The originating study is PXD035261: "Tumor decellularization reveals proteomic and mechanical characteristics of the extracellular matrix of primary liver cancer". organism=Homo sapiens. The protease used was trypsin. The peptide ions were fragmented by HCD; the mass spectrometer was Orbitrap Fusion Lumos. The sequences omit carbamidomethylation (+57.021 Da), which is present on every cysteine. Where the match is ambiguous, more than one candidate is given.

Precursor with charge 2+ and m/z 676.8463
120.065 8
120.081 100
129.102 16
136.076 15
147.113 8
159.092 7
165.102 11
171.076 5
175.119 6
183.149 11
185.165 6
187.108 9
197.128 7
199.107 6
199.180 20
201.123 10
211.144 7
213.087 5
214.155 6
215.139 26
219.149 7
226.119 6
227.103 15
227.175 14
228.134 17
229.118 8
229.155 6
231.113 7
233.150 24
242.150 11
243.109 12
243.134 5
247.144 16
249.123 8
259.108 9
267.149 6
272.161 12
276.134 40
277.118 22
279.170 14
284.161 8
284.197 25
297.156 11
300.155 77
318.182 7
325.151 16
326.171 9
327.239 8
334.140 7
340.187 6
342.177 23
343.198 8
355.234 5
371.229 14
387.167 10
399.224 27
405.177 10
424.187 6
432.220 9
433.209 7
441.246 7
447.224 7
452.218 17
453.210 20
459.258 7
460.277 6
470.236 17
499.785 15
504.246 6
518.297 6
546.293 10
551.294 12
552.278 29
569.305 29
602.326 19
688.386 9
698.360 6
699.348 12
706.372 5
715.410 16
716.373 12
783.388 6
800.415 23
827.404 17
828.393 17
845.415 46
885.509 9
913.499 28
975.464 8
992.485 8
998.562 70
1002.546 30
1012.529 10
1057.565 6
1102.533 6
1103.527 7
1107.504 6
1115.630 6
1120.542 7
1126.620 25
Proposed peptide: QNVQVFEFQLT
Chance of being right: 0.99
Modified residues: none
Precursor mass error: +0.6 ppm
Bonds covered: 9 of 10
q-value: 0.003
Precursor neutral mass: 1351.678 Da
Termini: one end was not made by the enzyme
Order not shown by the fragments: Q1-N2
Interpreted peaks: y1+ 120.065 | imm F 120.081 | y2-H2O+ 215.139 | y2+ 233.150 | b2+ 243.109 | b3-NH3+ 325.151 | b3+ 342.177 | y3-H2O+ 343.198 | int(EFQ-H2O) 387.167 | int(EFQ) 405.177 | int(FEF) 424.187 | int(NVQV) 441.246 | b4-NH3+ 453.210 | b4+ 470.236 | int(QVFE) 504.246 | b5-H2O+ 551.294 | b5-NH3+ 552.278 | b5+ 569.305 | b6-H2O+ 698.360 | b6-NH3+ 699.348 | b6+ 716.373 | b7-H2O+ 827.404 | b7-NH3+ 828.393 | b7+ 845.415 | b8-NH3+ 975.464 | b8+ 992.485 | b9-H2O+ 1102.533 | b9-H2O+ iso1 1103.527 | b9+ 1120.542